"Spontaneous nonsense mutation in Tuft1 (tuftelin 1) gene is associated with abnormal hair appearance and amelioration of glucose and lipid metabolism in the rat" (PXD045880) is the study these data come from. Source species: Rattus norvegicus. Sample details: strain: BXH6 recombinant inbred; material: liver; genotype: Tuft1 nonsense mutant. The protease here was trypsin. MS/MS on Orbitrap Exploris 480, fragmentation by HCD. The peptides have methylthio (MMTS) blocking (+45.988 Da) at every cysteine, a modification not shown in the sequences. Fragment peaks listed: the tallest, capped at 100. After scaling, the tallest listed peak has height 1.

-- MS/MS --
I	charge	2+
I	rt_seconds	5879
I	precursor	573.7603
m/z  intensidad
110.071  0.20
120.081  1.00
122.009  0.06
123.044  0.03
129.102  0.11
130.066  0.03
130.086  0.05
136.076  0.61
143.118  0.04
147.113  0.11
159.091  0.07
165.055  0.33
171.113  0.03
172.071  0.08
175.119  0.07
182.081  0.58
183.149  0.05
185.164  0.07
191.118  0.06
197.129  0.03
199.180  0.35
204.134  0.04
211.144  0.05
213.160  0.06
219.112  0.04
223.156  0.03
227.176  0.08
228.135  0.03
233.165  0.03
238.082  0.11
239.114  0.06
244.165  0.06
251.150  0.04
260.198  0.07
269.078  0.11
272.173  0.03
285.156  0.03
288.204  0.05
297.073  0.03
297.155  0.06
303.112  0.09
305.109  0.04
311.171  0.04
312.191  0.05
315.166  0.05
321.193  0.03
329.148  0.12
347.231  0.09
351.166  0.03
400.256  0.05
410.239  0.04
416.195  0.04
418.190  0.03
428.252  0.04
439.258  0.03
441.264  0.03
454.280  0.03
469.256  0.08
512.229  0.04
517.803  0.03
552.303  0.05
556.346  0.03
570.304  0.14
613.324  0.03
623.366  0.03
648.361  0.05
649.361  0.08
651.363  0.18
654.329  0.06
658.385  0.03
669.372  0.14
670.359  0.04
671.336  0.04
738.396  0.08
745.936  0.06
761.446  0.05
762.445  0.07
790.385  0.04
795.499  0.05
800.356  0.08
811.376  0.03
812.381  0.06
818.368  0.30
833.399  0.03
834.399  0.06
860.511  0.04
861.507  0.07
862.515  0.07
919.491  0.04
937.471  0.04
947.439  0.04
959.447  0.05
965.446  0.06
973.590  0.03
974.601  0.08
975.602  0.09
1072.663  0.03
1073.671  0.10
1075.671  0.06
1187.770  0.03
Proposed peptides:
1. AFLHTVCFY | 99%
Mods: only the fixed ones
Molecular formula: C55H75N11O12S2
Error: +2.0 ppm
Bond coverage: 6 of 8
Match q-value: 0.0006
Measured neutral mass: 1145.506 Da
Explained peaks:
ion	m/z
y1	182.08
y2	329.15
b2	219.11
b4	469.26
b5	570.30
b6	669.37
b7	818.37
b8	965.45
b6-H2O	651.36
b7-H2O	800.36
a2	191.12
a4	441.26
internal LH-CO	223.16
internal HT	239.11
internal LH	251.15
internal CF-CO	269.08
internal CF	297.07
immonium H	110.07
immonium F	120.08
immonium Y	136.08